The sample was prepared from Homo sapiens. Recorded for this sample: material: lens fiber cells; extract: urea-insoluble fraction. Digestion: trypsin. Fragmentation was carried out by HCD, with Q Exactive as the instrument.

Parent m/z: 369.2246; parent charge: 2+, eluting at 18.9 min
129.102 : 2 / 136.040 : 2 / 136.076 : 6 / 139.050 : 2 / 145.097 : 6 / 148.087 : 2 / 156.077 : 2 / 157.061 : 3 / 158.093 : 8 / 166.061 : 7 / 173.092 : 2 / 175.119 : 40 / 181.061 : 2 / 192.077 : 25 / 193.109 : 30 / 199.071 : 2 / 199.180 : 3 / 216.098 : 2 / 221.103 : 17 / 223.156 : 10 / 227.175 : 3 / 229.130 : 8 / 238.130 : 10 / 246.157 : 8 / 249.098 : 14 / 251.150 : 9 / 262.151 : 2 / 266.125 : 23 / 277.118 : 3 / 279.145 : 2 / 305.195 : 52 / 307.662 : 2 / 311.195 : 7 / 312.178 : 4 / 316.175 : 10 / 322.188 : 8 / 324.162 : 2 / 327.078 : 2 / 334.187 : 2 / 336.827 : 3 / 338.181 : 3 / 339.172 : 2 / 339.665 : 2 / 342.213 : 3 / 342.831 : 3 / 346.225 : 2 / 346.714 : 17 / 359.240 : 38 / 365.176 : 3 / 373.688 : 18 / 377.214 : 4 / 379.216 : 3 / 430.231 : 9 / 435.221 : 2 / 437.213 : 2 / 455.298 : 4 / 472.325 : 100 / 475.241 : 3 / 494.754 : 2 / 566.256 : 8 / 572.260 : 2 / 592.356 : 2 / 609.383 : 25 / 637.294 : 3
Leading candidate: GAHLALR
P(correct): 60%
Precursor neutral mass: 736.435 Da
Peak labels: 175.119 is y(1), 359.240 is y(3), 472.325 is y(4), 609.383 is y(5), 305.195 is y(5)++, 266.125 is b(3), 158.093 is y(1)-NH3, 342.213 is y(3)-NH3, 455.298 is y(4)-NH3, 592.356 is y(5)-NH3, 238.130 is a(3), 223.156 is HL-CO internal, 251.150 is HL internal, 322.188 is AHL internal